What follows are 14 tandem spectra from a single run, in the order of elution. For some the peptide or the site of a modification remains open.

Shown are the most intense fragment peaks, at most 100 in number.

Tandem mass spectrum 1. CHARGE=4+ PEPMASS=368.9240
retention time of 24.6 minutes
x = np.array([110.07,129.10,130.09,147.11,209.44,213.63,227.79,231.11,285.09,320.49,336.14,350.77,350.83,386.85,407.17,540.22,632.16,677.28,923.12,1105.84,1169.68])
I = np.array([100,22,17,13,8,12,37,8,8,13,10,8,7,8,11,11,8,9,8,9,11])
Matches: no reliable match
Precursor neutral mass: 1471.667 Da

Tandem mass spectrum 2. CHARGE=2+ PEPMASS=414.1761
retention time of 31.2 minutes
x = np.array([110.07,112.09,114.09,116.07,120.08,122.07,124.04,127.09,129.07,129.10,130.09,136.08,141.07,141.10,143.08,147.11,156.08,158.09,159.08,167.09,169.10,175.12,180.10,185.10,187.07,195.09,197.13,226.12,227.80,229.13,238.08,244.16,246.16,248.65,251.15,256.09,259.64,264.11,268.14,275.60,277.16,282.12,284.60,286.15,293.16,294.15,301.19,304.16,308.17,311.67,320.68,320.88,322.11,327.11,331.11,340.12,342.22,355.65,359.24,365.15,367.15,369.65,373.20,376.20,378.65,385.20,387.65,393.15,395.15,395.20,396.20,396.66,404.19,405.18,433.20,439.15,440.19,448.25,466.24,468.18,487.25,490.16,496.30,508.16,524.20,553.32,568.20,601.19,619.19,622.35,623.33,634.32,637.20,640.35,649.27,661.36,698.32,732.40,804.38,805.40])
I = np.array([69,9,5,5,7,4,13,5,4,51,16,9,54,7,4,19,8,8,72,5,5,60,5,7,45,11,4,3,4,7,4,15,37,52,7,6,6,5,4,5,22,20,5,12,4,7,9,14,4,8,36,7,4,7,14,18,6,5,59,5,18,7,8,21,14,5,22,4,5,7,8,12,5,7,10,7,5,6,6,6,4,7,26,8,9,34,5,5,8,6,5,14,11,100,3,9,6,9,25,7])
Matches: no reliable match
Precursor neutral mass: 826.338 Da

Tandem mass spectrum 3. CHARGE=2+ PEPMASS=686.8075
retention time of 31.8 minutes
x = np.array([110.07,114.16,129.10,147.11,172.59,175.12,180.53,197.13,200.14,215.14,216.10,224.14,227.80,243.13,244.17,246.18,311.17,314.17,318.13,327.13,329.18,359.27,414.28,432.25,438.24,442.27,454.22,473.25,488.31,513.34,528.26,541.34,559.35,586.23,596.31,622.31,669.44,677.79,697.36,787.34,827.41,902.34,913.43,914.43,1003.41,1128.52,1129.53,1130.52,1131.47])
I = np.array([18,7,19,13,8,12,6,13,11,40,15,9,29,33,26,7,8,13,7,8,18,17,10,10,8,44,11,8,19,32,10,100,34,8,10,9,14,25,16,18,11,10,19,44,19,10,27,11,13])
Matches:
- QLQTDSGDEHSR, probable, 90%
Formula: C53H85N19O24
Bond coverage: 6 of 11
Precursor neutral mass: 1371.600 Da
Residues the ladder does not order: Q1-L2, S6-D8, E9-S11
Fragment ions: 110.07 imm. H; 175.12 y(1); 224.14 b(2)-18; 528.26 y(4); 787.34 y(7); 902.34 y(8); 1003.41 y(9); 1131.47 y(10)

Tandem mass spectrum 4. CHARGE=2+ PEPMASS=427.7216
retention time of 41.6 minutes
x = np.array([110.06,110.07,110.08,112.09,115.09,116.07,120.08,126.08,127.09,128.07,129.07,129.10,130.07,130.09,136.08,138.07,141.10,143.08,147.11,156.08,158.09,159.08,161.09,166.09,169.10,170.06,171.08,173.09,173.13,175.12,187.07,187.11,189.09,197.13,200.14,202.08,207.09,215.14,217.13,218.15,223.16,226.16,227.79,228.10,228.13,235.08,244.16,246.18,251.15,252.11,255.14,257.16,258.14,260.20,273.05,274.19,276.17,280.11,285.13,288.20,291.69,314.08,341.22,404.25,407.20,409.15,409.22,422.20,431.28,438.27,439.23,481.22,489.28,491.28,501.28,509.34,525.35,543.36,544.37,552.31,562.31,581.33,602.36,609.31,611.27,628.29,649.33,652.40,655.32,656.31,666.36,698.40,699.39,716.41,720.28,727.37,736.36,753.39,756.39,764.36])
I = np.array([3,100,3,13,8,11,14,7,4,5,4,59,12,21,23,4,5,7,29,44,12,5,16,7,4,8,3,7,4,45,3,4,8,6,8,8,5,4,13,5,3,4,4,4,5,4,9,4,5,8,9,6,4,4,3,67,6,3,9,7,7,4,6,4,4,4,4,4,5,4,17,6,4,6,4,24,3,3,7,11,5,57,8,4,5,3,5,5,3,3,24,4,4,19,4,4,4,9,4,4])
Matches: unidentified
Precursor neutral mass: 853.429 Da

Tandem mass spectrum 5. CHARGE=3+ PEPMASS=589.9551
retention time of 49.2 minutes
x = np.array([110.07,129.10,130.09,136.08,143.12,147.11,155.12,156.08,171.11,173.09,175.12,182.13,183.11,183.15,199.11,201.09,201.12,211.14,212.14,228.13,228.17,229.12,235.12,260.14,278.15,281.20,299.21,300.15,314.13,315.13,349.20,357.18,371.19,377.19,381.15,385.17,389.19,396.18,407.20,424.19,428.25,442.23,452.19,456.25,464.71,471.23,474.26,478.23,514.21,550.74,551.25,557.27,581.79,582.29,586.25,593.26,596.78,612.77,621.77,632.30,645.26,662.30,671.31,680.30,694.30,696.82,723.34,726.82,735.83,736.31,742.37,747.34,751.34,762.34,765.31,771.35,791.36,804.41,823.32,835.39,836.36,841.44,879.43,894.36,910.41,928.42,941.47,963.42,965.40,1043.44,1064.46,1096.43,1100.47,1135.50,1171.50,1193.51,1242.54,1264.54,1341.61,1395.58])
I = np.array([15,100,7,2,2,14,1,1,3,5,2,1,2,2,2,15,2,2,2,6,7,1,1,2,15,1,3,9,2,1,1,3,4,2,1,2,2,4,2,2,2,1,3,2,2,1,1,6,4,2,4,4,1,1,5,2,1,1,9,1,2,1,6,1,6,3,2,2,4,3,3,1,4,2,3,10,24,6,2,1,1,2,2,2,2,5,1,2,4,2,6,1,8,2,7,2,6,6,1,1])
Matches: no reliable match
Precursor neutral mass: 1766.843 Da

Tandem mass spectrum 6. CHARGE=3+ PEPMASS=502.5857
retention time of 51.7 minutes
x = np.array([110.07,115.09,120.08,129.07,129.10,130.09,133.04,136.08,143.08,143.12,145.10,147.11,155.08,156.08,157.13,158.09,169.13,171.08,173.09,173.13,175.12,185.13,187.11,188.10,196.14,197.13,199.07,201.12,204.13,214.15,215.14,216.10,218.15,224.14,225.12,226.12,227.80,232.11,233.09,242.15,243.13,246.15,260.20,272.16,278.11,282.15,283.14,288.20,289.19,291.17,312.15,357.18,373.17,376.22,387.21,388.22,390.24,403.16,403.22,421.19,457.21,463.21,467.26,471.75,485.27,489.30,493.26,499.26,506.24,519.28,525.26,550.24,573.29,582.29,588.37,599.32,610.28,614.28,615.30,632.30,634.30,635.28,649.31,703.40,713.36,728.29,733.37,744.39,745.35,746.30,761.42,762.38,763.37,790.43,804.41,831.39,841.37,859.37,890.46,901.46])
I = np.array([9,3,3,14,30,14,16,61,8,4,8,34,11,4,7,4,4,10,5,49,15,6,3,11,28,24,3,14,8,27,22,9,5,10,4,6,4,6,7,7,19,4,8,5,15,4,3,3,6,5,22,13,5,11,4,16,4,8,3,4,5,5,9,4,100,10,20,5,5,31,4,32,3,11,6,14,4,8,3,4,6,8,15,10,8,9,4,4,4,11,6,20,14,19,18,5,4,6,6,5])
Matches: unknown
Precursor neutral mass: 1504.735 Da
Part of the spectrum fits: QIYNPPSGK/2 at m/z 502.26, with 147.11 y(1); 204.13 y(2); 242.15 b(2); 291.17 y(3); 388.22 y(4); 485.27 y(5); 599.32 y(6); 713.36 b(6); 762.38 y(7)

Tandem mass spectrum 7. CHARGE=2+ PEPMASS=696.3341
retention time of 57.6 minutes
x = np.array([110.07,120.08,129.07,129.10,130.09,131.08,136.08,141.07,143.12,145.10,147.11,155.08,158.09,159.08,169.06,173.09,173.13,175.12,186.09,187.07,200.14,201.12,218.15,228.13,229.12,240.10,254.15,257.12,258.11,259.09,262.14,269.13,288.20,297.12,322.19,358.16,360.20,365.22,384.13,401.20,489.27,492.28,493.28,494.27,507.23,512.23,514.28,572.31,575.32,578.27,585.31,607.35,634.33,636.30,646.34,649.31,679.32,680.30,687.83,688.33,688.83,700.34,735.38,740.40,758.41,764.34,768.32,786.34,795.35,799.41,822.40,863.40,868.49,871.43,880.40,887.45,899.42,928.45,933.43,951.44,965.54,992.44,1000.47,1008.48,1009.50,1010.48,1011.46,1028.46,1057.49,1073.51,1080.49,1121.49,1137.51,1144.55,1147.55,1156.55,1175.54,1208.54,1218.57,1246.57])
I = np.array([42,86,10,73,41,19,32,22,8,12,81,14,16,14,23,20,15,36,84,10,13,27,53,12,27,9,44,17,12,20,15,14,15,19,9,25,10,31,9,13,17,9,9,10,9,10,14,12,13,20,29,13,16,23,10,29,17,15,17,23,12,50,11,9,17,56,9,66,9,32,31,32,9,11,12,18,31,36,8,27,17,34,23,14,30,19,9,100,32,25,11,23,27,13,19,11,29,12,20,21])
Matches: no confident match
Precursor neutral mass: 1390.654 Da

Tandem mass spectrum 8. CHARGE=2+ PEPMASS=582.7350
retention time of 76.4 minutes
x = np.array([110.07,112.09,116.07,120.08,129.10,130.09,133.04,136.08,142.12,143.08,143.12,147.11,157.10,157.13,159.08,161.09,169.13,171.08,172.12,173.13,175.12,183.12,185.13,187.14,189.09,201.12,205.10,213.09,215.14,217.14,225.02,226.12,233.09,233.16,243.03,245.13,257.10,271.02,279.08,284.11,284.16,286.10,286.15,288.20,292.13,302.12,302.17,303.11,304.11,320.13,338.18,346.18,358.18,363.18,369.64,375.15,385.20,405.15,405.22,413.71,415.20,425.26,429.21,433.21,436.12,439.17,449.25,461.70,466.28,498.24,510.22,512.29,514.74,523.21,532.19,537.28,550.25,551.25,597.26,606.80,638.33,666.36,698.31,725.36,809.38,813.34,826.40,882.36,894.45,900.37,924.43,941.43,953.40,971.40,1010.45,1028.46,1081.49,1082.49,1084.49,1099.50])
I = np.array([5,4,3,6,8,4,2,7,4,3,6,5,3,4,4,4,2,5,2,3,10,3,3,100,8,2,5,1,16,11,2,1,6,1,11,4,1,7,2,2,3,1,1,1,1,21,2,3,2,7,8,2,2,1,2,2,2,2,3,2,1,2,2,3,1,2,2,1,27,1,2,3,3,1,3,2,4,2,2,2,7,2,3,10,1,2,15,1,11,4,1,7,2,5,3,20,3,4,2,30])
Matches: no peptide assigned
Precursor neutral mass: 1163.455 Da
Part of the spectrum fits: TLSTMIASDTSGDYRK/3 at m/z 582.62, with 147.11 y(1); 215.14 b(2); 466.28 y(3); 638.33 y(5); 725.36 y(6); 826.40 y(7); 941.43 y(8); 1028.46 y(9); 1099.50 y(10)

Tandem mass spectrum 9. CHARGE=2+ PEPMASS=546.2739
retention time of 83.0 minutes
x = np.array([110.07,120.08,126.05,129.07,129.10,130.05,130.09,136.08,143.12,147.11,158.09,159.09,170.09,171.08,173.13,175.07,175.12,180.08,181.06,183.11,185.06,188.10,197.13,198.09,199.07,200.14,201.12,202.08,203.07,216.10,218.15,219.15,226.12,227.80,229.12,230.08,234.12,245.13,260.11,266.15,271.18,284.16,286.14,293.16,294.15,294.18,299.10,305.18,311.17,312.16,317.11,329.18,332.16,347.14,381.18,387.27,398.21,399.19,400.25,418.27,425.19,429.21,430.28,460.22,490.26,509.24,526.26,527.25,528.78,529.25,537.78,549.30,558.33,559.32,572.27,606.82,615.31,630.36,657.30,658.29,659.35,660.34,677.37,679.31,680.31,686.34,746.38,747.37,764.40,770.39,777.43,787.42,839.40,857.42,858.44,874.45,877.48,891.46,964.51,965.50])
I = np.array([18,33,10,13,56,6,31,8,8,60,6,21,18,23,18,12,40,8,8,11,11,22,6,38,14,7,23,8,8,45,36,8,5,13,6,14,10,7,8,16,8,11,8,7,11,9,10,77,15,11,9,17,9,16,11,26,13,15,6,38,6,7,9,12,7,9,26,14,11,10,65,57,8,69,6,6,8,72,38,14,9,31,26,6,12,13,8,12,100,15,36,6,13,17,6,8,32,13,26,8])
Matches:
- [-17.0265]-QSLSQM[+15.9949]LSAK, confident, 99%
Formula: C45H78N12O17S
Bond coverage: 8 of 9
Precursor neutral mass: 1090.533 Da
Residues the ladder does not order: Q1-S2
Fragment ions: 129.10 y(1)-18; 130.09 y(1)-17; 147.11 y(1); 171.08 a(2); 181.06 b(2)-18; 199.07 b(2); 200.14 y(2)-18; 201.12 y(2)-17; 218.15 y(2); 284.16 a(3); 294.15 b(3)-18; 305.18 y(3); 311.17 int LSQ-18; 312.16 b(3); 329.18 int LSQ; 381.18 b(4)-18; 399.19 b(4); 400.25 y(4)-18; 418.27 y(4); 509.24 b(5)-18; 527.25 b(5)

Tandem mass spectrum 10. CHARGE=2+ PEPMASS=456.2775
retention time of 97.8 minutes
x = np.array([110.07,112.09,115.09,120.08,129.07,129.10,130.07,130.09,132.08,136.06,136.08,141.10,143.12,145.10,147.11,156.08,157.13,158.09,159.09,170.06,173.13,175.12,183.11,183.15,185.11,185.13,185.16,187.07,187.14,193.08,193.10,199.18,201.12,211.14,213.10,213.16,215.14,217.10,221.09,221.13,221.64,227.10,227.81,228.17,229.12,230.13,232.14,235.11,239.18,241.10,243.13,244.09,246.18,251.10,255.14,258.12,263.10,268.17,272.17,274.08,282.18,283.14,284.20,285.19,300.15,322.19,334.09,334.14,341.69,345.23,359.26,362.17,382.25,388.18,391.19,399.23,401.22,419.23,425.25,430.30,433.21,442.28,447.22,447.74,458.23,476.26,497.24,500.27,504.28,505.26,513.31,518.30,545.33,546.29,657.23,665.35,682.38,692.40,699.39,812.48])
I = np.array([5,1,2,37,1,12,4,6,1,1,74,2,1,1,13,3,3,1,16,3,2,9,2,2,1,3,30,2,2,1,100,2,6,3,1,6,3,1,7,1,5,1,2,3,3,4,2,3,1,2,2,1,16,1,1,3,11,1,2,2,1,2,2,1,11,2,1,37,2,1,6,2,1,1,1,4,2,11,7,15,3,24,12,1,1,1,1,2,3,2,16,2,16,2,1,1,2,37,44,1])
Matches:
- VIWAPLGR, confident, 99%
Formula: C44H70N12O9
Bond coverage: 7 of 7
Precursor neutral mass: 910.540 Da
Residues the ladder does not order: none
Fragment ions: 112.09 imm. R-17; 158.09 y(1)-17; 159.09 imm. W; 175.12 y(1); 185.16 a(2); 213.16 b(2); 221.64 y(4)^2+; 232.14 y(2); 268.17 int PLG; 282.18 int APL; 341.69 y(6)-17^2+; 345.23 y(3); 425.25 y(4)-17; 442.28 y(4); 513.31 y(5); 699.39 y(6); 812.48 y(7)

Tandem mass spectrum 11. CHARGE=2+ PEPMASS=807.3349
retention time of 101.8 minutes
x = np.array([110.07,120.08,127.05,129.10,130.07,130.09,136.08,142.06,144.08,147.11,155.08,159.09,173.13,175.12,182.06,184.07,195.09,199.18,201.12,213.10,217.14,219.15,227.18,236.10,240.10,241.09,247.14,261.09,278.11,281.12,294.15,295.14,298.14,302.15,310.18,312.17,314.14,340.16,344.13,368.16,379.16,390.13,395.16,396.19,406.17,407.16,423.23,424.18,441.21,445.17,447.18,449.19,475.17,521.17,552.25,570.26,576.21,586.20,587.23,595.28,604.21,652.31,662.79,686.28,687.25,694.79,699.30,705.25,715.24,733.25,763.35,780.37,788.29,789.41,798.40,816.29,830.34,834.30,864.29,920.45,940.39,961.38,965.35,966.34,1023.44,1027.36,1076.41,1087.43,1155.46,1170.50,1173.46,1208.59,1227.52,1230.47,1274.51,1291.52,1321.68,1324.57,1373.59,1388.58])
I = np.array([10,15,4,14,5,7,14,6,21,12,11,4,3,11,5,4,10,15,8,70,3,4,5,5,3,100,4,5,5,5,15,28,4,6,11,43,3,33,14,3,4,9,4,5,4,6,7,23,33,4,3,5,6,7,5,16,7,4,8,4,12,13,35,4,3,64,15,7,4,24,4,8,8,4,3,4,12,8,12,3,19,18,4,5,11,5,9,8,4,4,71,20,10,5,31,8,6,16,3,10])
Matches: unassigned
Precursor neutral mass: 1612.655 Da
Part of the spectrum fits: IIPGFM[+15.9949]C[+57.0215]QGGDFTR/2 at m/z 807.87, with 175.12 y(1); 227.18 b(2); 423.23 y(3); 595.28 y(5); 652.31 y(6); 780.37 y(7); 940.39 y(8); 1087.43 y(9); 1291.52 y(11); 1388.58 y(12)

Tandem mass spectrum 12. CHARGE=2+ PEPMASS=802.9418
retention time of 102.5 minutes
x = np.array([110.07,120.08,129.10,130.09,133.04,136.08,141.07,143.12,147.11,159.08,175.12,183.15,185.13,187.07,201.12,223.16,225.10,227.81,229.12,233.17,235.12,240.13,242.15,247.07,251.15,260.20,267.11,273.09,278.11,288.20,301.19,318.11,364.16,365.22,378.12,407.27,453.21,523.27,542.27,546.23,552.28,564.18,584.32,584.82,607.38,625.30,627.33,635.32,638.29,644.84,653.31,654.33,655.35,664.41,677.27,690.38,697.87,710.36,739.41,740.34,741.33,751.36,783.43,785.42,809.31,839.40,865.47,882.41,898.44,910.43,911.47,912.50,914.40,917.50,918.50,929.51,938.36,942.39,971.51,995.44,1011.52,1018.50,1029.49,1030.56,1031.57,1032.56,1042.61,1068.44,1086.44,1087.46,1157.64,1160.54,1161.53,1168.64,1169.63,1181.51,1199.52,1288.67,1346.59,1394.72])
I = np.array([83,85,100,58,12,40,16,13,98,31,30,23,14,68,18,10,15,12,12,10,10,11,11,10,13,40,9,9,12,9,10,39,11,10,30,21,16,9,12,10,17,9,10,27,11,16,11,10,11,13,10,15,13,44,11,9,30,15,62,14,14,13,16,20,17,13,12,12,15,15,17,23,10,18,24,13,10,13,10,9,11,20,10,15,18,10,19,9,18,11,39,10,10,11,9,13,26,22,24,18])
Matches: no reliable match
Precursor neutral mass: 1603.869 Da
Part of the spectrum fits: GEMMDLQHGSLFLK/2 at m/z 803.39, with 147.11 y(1); 187.07 b(2); 260.20 y(2); 318.11 b(3); 407.27 y(3); 564.18 b(5); 607.38 y(5); 664.41 y(6); 677.27 b(6); 1042.61 y(9); 1086.44 b(10); 1157.64 y(10); 1199.52 b(11); 1288.67 y(11); 1346.59 b(12)

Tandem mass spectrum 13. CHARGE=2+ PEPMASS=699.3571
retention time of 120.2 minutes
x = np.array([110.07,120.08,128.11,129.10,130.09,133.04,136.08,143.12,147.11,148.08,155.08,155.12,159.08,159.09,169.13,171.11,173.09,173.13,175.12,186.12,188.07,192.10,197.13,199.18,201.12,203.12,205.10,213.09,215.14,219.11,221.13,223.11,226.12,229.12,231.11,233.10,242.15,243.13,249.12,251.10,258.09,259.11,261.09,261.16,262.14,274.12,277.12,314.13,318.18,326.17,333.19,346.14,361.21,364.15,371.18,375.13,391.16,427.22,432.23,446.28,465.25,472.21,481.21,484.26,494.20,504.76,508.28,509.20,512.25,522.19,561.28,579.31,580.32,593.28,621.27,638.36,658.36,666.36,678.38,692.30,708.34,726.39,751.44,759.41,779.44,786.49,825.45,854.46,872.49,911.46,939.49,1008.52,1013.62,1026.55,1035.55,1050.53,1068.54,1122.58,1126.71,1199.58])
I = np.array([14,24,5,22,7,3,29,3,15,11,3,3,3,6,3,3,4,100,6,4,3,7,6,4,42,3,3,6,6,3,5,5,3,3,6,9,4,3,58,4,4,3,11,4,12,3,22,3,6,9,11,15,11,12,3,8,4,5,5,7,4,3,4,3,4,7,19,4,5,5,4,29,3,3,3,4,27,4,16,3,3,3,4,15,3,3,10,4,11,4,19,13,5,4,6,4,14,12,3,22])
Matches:
- EFIPC[+57.0215]IFSSGIK, likely, 75%
Precursor neutral mass: 1396.700 Da
Fragment ions: 120.08 imm. F; 129.10 y(1)-18; 130.09 y(1)-17; 133.04 imm. C(cam); 147.11 y(1); 249.12 a(2); 259.11 b(2)-18; 277.12 b(2); 504.76 y(9)^2+; 638.36 y(6); 751.44 y(7); 911.46 y(8); 1008.52 y(9)

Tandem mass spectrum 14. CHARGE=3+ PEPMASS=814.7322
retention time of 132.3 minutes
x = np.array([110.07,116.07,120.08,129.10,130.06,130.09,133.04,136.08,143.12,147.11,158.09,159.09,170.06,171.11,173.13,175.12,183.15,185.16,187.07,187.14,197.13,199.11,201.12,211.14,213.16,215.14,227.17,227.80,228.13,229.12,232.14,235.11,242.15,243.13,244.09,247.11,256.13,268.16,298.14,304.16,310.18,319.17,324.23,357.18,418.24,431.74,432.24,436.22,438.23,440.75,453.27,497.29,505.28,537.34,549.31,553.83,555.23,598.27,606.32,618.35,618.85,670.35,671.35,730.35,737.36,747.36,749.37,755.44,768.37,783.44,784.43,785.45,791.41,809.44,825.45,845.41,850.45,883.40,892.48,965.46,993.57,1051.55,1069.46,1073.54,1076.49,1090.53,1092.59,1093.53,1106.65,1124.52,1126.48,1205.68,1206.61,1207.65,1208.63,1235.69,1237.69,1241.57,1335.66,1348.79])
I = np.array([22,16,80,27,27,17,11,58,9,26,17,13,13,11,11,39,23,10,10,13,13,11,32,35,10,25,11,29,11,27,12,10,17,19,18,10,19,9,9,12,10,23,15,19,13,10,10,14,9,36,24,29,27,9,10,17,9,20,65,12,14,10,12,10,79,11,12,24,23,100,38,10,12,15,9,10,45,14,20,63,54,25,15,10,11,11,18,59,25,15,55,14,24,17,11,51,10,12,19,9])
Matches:
- IDTYLNAALDLLGGEDGLC[+57.0215]QYK, confident, 99%
Formula: C107H168N26O37S
Bond coverage: 11 of 21
Precursor neutral mass: 2441.175 Da
Residues the ladder does not order: I1-D2, T3-L5, N6-D10, G14-E15, G17-L18
Fragment ions: 129.10 y(1)-18; 130.09 y(1)-17; 133.04 imm. C(cam); 136.08 imm. Y; 147.11 y(1); 201.12 a(2); 229.12 b(2); 310.18 y(2); 438.23 y(3); 555.23 y(10)-17^2+; 598.27 y(4); 606.32 b(5); 768.37 y(6); 845.41 b(8)-17; 883.40 y(7); 1069.46 y(9); 1073.54 b(10)-17; 1090.53 b(10); 1126.48 y(10)
Another precursor seems to contribute: TLRDPSLPLLELQDIMTSVSGR/3 at m/z 814.44, with 175.12 y(1); 215.14 b(2); 232.14 y(2); 319.17 y(3); 418.24 y(4); 505.28 y(5); 670.35 b(6); 737.36 y(7); 783.44 b(7); 850.45 y(8); 993.57 b(9); 1093.53 y(10); 1206.61 y(11); 1235.69 b(11); 1335.66 y(12); 1348.79 b(12)

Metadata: The sample material stems from Mus musculus. Protease for the digest: trypsin. Spectra were recorded on Orbitrap Exploris 480 using HCD fragmentation.